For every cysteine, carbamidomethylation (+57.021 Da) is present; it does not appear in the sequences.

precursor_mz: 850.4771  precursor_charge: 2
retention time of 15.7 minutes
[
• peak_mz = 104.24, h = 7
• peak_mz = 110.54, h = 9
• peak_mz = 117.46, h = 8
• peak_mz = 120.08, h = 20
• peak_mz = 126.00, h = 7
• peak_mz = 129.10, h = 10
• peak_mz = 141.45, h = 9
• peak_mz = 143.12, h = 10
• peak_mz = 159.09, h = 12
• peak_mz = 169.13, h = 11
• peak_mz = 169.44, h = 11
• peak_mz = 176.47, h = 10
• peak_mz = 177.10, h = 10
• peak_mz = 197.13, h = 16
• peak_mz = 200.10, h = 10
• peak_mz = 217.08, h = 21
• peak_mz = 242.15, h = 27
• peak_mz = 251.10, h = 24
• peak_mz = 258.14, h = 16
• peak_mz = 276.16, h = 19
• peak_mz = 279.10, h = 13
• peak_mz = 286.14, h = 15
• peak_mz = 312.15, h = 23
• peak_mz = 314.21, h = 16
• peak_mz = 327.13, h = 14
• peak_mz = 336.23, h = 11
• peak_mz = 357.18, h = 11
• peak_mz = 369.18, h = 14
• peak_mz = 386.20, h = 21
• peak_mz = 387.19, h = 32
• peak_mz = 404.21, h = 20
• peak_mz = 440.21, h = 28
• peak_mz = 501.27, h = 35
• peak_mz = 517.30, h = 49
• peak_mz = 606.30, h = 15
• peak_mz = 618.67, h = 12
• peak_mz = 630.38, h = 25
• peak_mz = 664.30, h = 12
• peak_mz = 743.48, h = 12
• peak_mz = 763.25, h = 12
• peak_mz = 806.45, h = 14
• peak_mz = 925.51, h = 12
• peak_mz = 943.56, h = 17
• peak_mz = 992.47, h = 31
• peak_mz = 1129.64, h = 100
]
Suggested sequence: AGIDTIGESILILQEK
Probability correct: 99%
Runners-up: none found
Modified residues: none
Chemical formula: C75H130N18O26
Calculated monoisotopic mass: 1698.9404 Da
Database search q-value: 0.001
Observed mass: 1698.940 Da
Residues whose order the peaks leave open: A1-I3, T5-I6, G7-I10, E15-K16
Annotation:
y10	1129.64
y4	517.30
y3-NH3	387.19
b5-H2O	440.21
b3	242.15
y5	630.38
y3-H2O	386.20
internal-DT	217.08
y3	404.21
y2	276.16
internal-SIL	314.21
y2-H2O	258.14
internal-GID	286.14
y15-NH3²⁺	806.45
y6	743.48
b4	357.18
y1-H2O	129.10

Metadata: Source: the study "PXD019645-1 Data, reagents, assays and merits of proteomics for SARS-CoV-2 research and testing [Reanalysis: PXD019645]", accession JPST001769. The peptides come from proteins digested with trypsin. Acquired on Orbitrap Fusion Lumos.